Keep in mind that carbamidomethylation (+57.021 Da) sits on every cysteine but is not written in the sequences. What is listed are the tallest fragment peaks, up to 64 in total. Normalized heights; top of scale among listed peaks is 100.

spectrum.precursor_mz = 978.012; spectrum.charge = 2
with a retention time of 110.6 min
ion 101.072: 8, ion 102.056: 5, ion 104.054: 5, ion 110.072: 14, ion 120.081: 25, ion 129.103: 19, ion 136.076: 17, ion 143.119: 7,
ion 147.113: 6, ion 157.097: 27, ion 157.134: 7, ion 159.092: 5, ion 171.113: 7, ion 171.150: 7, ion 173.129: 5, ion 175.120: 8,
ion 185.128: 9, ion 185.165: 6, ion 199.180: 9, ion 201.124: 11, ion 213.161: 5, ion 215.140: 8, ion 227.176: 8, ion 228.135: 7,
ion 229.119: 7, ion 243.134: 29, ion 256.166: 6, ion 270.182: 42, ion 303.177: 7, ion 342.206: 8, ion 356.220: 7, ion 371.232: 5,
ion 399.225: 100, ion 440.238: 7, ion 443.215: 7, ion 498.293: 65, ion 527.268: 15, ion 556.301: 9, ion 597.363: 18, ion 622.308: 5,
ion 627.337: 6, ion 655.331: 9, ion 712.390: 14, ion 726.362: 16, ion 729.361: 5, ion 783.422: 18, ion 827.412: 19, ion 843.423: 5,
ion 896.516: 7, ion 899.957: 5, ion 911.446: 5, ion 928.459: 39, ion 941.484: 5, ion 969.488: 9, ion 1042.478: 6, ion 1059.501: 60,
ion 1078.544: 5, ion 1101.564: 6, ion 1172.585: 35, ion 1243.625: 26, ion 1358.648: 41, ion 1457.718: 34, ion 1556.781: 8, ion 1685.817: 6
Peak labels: y1 at 175.12; y2 at 303.18; y3 at 440.24; y4 at 527.27; y5 at 655.33; y6 at 726.36; y7 at 827.41; y8 at 928.46; y9 at 1059.50; y10 at 1172.59; y11 at 1243.63; y11(2+) at 622.31; y12 at 1358.65; y13 at 1457.72; y13(2+) at 729.36; y14 at 1556.78; y15 at 1685.82; y15(2+) at 843.42; y16(2+) at 899.96; b1 at 157.10; b2 at 270.18; b3 at 399.23; b4 at 498.29; b5 at 597.36; b6 at 712.39; b7 at 783.42; b8 at 896.52; y8-NH3 at 911.45; y9-NH3 at 1042.48; a1 at 129.10; a3 at 371.23; p-NH3(2+) at 969.49; int AI-CO at 157.13; int AI at 185.13; int EV-CO at 201.12; int IE-CO at 215.14; int EV at 229.12; int IE at 243.13; int IEV at 342.21; int EVVD at 443.22; Q immonium at 101.07; E immonium at 102.06; M immonium at 104.05; H immonium at 110.07
Best candidate: (carb)-IIEVVDAIMTTAQSHQR
Match probability: 90%
Elemental formula: C82H139N25O28S
Theoretical neutral mass: 1953.9942 Da
Protein: ATP-dependent 6-phosphofructokinase, platelet type (PFKP, Q01813)
Organism: Homo sapiens
Neutral mass: 1954.009 Da

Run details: Species sampled: Homo sapiens. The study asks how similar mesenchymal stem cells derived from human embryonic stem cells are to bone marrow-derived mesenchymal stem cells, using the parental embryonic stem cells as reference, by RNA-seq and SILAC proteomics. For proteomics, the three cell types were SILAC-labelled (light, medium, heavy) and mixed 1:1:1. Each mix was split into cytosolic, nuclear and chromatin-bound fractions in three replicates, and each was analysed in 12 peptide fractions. Experimental condition: material: cultured cells; method: SILAC triplex (light, medium, heavy), Q Exactive HCD DDA; mixed cell types: embryonic stem cells, embryonic stem cell-derived MSC, bone marrow-derived MSC; extract: cytosolic protein fraction; fraction: 1. Digestion of the proteins employed trypsin. The method of fragmentation was HCD.